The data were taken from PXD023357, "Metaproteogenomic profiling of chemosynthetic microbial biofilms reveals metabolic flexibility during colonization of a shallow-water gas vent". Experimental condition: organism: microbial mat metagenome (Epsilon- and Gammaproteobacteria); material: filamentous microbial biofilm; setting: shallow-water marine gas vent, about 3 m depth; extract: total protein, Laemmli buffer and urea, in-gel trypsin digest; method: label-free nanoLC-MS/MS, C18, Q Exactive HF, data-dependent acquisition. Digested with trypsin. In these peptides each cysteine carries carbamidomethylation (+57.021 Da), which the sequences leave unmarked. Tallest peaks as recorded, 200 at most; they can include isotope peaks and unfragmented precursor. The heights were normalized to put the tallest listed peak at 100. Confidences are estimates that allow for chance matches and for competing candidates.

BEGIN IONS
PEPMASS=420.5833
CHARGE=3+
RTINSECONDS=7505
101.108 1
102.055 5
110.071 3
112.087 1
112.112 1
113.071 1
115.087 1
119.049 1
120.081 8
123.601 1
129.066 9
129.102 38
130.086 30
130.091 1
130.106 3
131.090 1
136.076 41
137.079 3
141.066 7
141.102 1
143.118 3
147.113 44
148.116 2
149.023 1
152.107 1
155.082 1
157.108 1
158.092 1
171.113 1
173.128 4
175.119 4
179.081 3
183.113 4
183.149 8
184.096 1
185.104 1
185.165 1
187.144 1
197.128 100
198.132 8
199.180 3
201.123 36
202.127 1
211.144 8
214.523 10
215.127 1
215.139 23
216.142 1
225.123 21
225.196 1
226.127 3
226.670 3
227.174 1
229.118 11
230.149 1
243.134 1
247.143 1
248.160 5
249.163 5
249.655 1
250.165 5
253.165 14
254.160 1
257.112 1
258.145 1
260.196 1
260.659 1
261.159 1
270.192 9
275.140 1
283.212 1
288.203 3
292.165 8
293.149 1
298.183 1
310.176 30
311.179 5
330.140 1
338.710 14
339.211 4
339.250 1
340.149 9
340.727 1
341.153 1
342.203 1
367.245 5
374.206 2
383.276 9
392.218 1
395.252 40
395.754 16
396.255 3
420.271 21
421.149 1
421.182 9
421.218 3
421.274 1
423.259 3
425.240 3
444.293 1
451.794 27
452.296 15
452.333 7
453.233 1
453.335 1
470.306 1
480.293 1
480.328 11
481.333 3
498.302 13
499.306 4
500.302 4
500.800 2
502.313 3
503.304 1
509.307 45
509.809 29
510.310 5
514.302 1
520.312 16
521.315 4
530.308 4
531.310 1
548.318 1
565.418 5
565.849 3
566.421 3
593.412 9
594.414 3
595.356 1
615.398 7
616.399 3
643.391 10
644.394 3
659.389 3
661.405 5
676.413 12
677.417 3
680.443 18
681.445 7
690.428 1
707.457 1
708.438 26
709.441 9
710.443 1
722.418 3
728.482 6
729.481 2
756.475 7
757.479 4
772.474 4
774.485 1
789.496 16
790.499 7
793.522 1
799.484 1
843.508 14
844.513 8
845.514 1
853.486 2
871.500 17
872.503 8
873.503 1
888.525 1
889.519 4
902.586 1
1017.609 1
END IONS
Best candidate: ELDLLRPIYK
Match probability: 99%
Modified residues: none
Elemental formula: C59H98N14O16
Explained intensity: 59%
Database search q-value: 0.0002
Observed mass: 1258.728 Da
Residues the ladder does not order: none
Ions assigned:
- 509.31: y8++
- 147.11: y1
- 136.08: imm(Y)
- 395.25: y6++
- 129.10: y1-H2O
- 201.12: int LD-CO
- 310.18: y2
- 130.09: y1-NH3
- 509.81: y8++ M+1
- 451.79: y7++
- 215.14: a2
- 225.12: b2-H2O
- 520.31: y4
- 395.75: y6++ M+1
- 789.50: y6
- 452.30: y7++ M+1
- 338.71: y5++
- 498.30: int DLLR
- 676.41: y5
- 229.12: int LD
- 480.33: int LLRP
- 270.19: int LR
- 383.28: int LLR
- 340.15: b3-H2O
- 183.15: int PI-CO
- 292.17: y2-H2O
- 211.14: int PI
- 790.50: y6 M+1
- 510.31: y8++ M+2
- 311.18: y2 M+1
- 102.06: a1
- 367.25: int LRP
- 521.32: y4 M+1
- 772.47: y6-NH3
- 530.31: int RPIY
- 499.31: int DLLR M+1
- 339.21: y5++ M+1
- 500.30: y8-H2O++
- 137.08: imm(Y) M+1
- 659.39: y5-NH3
- 565.85: y9++
- 396.26: y6++ M+2
- 722.42: b6-H2O
- 199.18: int LL-CO
- 226.13: b2-H2O M+1
- 677.42: y5 M+1
- 481.33: int LLRP M+1
- 423.26: y3
- 130.11: y1-H2O M+1
- 148.12: y1 M+1
- 500.80: y8-H2O++ M+1
- 374.21: int PIY
- 342.20: int LDL
- 341.15: b3-H2O M+1
- 293.15: y2-NH3
- 202.13: int LD-CO M+1
- 1017.61: y8
- 531.31: int RPIY M+1
- 101.11: imm(K)
- 453.23: b4-H2O
- 243.13: b2
- 227.17: int LL
- 548.32: b9-H2O++
- 131.09: y1-NH3 M+1
- 216.14: a2 M+1
- 260.66: y4++
- 254.16: int RP
- 902.59: y7
- 112.09: imm(R-NH3)